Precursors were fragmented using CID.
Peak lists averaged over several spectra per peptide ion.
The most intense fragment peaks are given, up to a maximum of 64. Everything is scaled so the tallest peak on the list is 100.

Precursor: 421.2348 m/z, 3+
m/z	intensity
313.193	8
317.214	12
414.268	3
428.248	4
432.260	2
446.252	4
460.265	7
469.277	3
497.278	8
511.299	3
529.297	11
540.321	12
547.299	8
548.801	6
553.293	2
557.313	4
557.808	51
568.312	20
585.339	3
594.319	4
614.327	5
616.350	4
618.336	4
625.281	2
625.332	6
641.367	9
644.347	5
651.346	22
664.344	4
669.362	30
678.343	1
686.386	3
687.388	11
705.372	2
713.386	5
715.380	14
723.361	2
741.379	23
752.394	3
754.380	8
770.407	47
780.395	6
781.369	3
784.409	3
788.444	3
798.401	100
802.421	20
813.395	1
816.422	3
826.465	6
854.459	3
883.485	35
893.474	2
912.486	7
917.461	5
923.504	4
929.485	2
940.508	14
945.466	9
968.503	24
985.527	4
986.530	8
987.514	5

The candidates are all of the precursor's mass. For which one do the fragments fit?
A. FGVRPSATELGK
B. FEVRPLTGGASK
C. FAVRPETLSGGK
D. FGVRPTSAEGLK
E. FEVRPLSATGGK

The answer is A, FGVRPSATELGK.

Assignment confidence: high, 99%
Annotated peaks: 313.193 = int GVR | 317.214 = y3 | 428.248 = y4-H2O | 432.260 = a4 | 446.252 = y4 | 460.265 = b4 | 529.297 = y10^2 | 547.299 = y5 | 548.801 = y11-H2O^2 | 557.313 = b5 | 557.808 = y11^2 | 616.350 = a6 | 618.336 = y6 | 644.347 = b6 | 687.388 = a7 | 705.372 = y7 | 715.380 = b7 | 784.409 = y8-H2O | 802.421 = y8 | 816.422 = b8 | 917.461 = a9 | 940.508 = y9-H2O | 945.466 = b9